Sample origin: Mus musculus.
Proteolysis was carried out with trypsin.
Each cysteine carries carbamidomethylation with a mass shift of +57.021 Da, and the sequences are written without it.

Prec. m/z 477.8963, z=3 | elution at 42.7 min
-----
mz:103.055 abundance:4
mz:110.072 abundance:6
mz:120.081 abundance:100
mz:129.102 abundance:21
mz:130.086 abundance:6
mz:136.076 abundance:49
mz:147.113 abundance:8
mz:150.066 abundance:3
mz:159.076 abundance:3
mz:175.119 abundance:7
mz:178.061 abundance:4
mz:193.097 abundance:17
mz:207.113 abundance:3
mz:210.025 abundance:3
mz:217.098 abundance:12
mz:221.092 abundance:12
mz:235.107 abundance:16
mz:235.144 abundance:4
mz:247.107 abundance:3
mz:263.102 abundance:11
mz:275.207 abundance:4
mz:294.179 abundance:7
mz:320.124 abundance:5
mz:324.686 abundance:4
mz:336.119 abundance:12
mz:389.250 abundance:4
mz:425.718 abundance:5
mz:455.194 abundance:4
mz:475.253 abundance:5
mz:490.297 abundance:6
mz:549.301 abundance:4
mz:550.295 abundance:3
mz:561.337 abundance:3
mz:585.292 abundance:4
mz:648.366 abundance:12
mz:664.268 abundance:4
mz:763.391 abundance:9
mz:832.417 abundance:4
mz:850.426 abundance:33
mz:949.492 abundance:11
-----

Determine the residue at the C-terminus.
Lysine [K].

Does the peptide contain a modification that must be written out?
No.

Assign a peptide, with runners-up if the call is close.
- FDGYVSDSATNKK | 0.99

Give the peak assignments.
147.113 y1, 275.207 y2, 389.250 y3, 490.297 y4, 561.337 y5, 648.366 y6, 324.686 y6 2+, 763.391 y7, 850.426 y8, 425.718 y8 2+, 949.492 y9, 475.253 y9 2+, 585.292 y11 2+, 263.102 b2, 320.124 b3, 129.102 y1-H2O, 130.086 y1-NH3, 832.417 y8-H2O, 235.107 a2, 159.076 SA internal, 193.097 GY-CO internal, 221.092 GY internal, 336.119 DGY internal, 120.081 F immonium, 136.076 Y immonium

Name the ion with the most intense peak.
Ion F immonium is the peak at m/z 120.081: the immonium ion of phenylalanine.

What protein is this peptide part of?
Long-chain fatty acid transport protein 1 (Slc27a1, Q60714), residues 463 to 475.

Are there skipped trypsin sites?
Yes, 1; the enzyme did not cut after K12.

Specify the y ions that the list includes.
y1, y2, y3, y4, y5, y6, y7, y8, y9 and y11.